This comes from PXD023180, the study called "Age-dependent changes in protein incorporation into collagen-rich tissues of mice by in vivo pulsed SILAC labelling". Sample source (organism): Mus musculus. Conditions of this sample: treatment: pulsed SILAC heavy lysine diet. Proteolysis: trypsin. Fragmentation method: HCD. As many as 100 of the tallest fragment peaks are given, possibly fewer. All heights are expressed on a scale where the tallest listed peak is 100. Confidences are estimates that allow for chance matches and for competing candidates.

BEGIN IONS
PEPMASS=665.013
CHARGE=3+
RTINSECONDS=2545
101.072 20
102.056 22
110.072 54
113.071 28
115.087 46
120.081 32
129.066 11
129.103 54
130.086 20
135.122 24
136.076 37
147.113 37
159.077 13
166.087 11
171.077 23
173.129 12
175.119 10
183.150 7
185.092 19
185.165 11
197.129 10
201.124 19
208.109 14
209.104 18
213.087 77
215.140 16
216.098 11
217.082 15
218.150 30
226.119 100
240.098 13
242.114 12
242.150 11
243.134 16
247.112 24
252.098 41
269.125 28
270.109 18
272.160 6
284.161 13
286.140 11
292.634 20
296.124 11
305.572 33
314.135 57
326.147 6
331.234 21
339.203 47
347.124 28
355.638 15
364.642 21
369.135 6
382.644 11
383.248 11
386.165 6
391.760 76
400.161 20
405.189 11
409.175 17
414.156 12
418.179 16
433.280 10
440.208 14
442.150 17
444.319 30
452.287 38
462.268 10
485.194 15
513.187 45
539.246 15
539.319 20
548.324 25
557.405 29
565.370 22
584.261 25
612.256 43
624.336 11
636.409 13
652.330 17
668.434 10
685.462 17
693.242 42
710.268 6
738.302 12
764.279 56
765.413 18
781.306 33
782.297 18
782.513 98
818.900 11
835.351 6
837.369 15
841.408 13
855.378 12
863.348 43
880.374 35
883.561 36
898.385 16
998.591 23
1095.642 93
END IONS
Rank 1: ER[Deamidated]GSC[Carbamidomethyl]HAVPDTPQILLAK - 0.90
Mods: citrullination on R2 and carbamidomethylation on C5; Bond coverage: 13 of 17; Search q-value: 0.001; Source protein: Nebulin (Neb, A0A571BF58); Precursor neutral mass: 1992.017 Da; Order taken from the database: E1-S4, C5-H6
Explained peaks:
  147.11 y1
  218.15 y2
  331.23 y3
  444.32 y4
  557.41 y5
  685.46 y6
  782.51 y7
  391.76 y7^2+
  883.56 y8
  998.59 y9
  1095.64 y10
  548.32 y10^2+
  216.10 b4^2+
  364.64 b6^2+
  400.16 b7^2+
  898.39 b8
  129.10 y1-H2O
  130.09 y1-NH3
  201.12 y2-NH3
  668.43 y6-NH3
  383.25 y7-NH3^2+
  433.28 y8-H2O^2+
  539.32 y10-H2O^2+
  269.13 b2-H2O
  270.11 b2-NH3
  326.15 b3-H2O
  710.27 b6-H2O
  355.64 b6-H2O^2+
  781.31 b7-H2O
  782.30 b7-NH3
  880.37 b8-H2O
  102.06 a1
  296.12 internal PDT-H2O
  314.14 internal PDT
  339.20 internal PQI
  369.14 internal C[Carbamidomethyl]HA
  442.15 internal GSC[Carbamidomethyl]H
  452.29 internal PQIL
  539.25 internal PDTPQ
  565.37 internal PQILL
  636.41 internal PQILLA
  652.33 internal PDTPQI
  101.07 imm Q
  110.07 imm H